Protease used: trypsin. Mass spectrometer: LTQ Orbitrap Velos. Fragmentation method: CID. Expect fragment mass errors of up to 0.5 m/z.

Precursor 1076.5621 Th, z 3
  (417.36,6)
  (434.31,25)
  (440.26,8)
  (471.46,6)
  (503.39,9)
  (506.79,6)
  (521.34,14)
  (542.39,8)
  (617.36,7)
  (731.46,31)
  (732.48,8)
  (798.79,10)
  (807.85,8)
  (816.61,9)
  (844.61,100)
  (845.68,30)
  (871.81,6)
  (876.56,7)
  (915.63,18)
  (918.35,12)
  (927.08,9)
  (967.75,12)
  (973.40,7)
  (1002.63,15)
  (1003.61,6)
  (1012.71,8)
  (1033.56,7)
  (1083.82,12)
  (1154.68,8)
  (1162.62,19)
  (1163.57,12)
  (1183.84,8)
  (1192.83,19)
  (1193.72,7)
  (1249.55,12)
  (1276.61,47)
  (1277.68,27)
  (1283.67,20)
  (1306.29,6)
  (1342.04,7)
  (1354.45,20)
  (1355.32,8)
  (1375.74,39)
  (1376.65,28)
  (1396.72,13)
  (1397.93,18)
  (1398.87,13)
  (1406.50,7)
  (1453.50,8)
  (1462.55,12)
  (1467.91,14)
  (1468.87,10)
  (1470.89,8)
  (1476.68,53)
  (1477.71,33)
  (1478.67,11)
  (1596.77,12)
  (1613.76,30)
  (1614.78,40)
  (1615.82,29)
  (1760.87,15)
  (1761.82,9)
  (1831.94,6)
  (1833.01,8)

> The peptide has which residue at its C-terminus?
Arginine, i.e. R.

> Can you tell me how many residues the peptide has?
Number of residues: 27.

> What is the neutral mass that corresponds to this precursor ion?
Taking the proton mass 1.00728 off the m/z and then multiplying by 3 gives 3226.664 Da.

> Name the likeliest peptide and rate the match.
* [+304.2054]-ESPLLPAAAELAFHTVNC[+57.0215]SALNAEELR, 99%

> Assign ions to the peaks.
844.61 (b5) | 1476.68 (y13) | 1276.61 (y11) | 1614.78 (b13) | 1375.74 (y12) | 1477.71 (y13 M+1) | 731.46 (y6 or b4) | 845.68 (b5 M+1) | 1613.76 (y14) | 1615.82 (b13 M+1) | 1376.65 (y12 M+1) | 1277.68 (y11 M+1) | 434.31 (b1) | 1283.67 (b10) | 1354.45 (y25²⁺) | 1162.62 (y10) | 1192.83 (y22²⁺ or b20²⁺) | 915.63 (y8) | 1397.93 (y26²⁺) | 1760.87 (y15) | 1002.63 (y9) | 521.34 (b2) | 1467.91 (b12) | 1396.72 (b11) | 1163.57 (y10 M+1) | 967.75 (b16-H2O²⁺) | 1083.82 (b8) | 1249.55 (b21²⁺ or y23²⁺) | 1596.77 (y14-NH3) | 918.35 (b15-H2O²⁺) | 1468.87 (b12 M+1) | 1761.82 (y15 M+1) | 927.08 (b15²⁺) | 503.39 (b2-H2O) | 816.61 (a5) | 1012.71 (b7) | 1470.89 (b25²⁺) | 1154.68 (b9) | 1833.01 (y16 M+1) | 542.39 (b8²⁺) | 1406.50 (b24²⁺) | 973.40 (y17²⁺) | 617.36 (y5) | 876.56 (b14²⁺) | 1342.04 (b23²⁺) | 1033.56 (b17²⁺) | 417.36 (y3) | 1003.61 (y9 M+1) | 1831.94 (y16) | 471.46 (b6²⁺) | 506.79 (b7²⁺)

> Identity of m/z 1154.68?
Ion: b9. m/z: 1154.68. Corresponds to the first 9 residues (ESPLLPAAA), charge 1+.

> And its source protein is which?
DnaJ heat shock protein family (Hsp40) member C13 (Dnajc13, A0A8I6AFJ7, Rattus norvegicus), residues 1423 to 1449.